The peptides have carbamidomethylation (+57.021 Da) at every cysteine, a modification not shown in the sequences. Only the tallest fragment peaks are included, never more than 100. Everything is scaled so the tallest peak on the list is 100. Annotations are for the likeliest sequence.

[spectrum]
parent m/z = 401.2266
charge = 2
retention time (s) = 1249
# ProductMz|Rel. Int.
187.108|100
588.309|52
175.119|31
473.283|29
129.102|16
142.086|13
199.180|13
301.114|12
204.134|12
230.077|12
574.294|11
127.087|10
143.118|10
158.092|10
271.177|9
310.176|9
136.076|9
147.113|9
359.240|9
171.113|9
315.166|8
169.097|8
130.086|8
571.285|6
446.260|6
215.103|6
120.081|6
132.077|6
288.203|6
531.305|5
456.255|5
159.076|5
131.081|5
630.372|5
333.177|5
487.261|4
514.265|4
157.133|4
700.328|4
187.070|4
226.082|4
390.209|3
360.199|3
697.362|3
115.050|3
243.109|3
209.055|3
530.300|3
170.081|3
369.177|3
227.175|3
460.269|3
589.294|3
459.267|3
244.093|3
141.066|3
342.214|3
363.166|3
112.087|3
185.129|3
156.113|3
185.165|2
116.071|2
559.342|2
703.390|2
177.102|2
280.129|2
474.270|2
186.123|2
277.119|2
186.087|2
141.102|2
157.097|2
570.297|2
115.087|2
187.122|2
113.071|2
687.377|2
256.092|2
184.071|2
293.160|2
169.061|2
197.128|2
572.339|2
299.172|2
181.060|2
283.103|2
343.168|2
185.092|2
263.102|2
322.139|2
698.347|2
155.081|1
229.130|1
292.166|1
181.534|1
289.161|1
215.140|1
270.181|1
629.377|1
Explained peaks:
* 147.113 = y_1 +K
* 204.134 = y_2 +G
* 333.177 = y_3 +E
* 446.260 = y_4 +L
* 559.342 = y_5 +L
* 243.109 = b_2 +NQ
* 129.102 = y_1-H2O
* 130.086 = y_1-NH3
* 186.123 = y_2-H2O
* 187.108 = y_2-NH3
* 315.166 = y_3-H2O
* 226.082 = b_2-NH3
Best hit: NQLLEGK 95%
Calculated mass: 800.4392 Da | Mass error: -0.7 ppm | Matched intensity: 28% | Backbone bonds with an ion: 5 of 6 | Species: Mus musculus | Measured neutral mass: 800.439 Da | Stretches of unproven order: N1-Q2
Apparently also in the isolation window: LISPTGGR, 2+, precursor 400.73. Ions: y_1 175.119, b_2 227.175, y_3 289.161, y_4 390.209, y_5 487.261, y_6 574.294, y_7 687.377

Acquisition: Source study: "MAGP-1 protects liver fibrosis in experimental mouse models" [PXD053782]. Sample source (organism): Mus musculus. The digesting enzyme was trypsin. The spectra come from LTQ Orbitrap Elite, and fragmentation was by HCD.